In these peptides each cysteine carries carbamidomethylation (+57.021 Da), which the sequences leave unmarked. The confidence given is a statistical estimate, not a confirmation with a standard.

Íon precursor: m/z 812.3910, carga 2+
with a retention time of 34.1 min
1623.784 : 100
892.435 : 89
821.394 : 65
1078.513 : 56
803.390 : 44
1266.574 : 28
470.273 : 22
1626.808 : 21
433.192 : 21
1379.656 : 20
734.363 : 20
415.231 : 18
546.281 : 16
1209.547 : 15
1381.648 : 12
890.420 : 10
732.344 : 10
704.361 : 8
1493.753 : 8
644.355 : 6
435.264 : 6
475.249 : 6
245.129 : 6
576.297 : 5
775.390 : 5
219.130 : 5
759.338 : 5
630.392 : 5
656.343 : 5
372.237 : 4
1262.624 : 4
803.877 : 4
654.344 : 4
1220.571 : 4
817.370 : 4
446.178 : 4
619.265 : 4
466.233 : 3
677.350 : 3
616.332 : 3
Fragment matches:
245.129: b_2
415.231: b_4
475.249: y_4
546.281: b_5
576.297: y_5
677.350: y_6
704.361: a_6
732.344: b_6
734.363: y_7
775.390: a_7
803.390: b_7
803.877: precursor-NH3^2
821.394: y_8
890.420: b_8
892.435: y_9
1078.513: y_10
1209.547: y_11
1266.574: y_12
1379.656: y_13
1623.784: precursor
Hits:
  MLLGMWASGTTNVDK | 99%
PTMs: none
Molecular formula: C70H114N18O22S2
Calculated monoisotopic mass: 1622.7796 Da
Mass error: -7.5 ppm
Matched intensity: 78%
Cleavages seen: 10 of 14
Protein: Uncharacterized protein (PDIGIT_LOCUS15482, A0A9W4XZE0)
Organism: Periconia digitata
Neutral mass: 1622.767 Da

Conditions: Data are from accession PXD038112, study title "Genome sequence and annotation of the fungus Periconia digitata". The sample was taken from Periconia digitata. Sample details: strain: Y3 (CNCM I-4278); material: mycelium. The digestion used trypsin. What were the spectra measured on? timsTOF Pro.